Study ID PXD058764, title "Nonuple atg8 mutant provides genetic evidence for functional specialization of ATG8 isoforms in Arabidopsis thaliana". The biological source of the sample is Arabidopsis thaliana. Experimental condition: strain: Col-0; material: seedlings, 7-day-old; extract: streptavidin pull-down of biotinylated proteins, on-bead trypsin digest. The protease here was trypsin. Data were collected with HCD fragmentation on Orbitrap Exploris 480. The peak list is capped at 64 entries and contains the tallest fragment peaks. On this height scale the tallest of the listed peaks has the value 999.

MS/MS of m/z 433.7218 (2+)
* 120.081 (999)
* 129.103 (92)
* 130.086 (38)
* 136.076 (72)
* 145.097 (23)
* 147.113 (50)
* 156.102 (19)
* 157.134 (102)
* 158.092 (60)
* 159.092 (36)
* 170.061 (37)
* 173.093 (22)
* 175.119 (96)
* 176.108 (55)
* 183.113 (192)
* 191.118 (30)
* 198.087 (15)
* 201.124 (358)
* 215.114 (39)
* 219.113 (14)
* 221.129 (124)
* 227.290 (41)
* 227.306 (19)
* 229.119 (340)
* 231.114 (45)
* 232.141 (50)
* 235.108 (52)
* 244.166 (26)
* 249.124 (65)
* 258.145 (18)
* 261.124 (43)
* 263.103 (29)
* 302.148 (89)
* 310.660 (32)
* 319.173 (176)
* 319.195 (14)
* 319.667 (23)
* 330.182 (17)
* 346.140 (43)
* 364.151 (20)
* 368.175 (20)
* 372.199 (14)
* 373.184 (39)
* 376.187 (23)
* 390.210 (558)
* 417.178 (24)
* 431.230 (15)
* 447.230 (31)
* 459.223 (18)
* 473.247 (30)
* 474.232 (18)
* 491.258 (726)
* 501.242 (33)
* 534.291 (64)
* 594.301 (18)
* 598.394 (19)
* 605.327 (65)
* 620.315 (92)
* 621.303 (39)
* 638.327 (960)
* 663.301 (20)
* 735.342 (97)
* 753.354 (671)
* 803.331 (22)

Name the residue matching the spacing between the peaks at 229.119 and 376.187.
Measured gap 147.068 versus residue mass 147.068: a match to phenylalanine (F).

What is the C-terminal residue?
It is arginine (R).

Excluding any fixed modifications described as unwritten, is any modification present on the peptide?
None.

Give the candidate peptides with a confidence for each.
1. LDFTASGR	0.99

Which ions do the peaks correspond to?
m/z 175.119: y1
m/z 232.141: y2
m/z 319.173: y3
m/z 390.210: y4
m/z 491.258: y5
m/z 638.327: y6
m/z 319.667: y6^2
m/z 753.354: y7
m/z 229.119: b2
m/z 376.187: b3
m/z 158.092: y1-17
m/z 215.114: y2-17
m/z 302.148: y3-17
m/z 372.199: y4-18
m/z 373.184: y4-17
m/z 473.247: y5-18
m/z 474.232: y5-17
m/z 620.315: y6-18
m/z 621.303: y6-17
m/z 310.660: y6-18^2
m/z 735.342: y7-18
m/z 368.175: y7-18^2
m/z 459.223: b4-18
m/z 201.124: a2
m/z 145.097: int(TA-28)
m/z 173.093: int(TA)
m/z 221.129: int(FT-28)
m/z 231.114: int(FT-18)
m/z 235.108: int(DF-28)
m/z 249.124: int(FT)
m/z 263.103: int(DF)
m/z 346.140: int(DFT-18)
m/z 364.151: int(DFT)
m/z 120.081: immonium F

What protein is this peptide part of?
non-specific serine/threonine protein kinase (AT9943_LOCUS10631, A0A7G2EMW4), residues 128 to 135; number of other genes with the same peptide: 2.

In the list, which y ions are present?
y1, y2, y3, y4, y5, y6 and y7.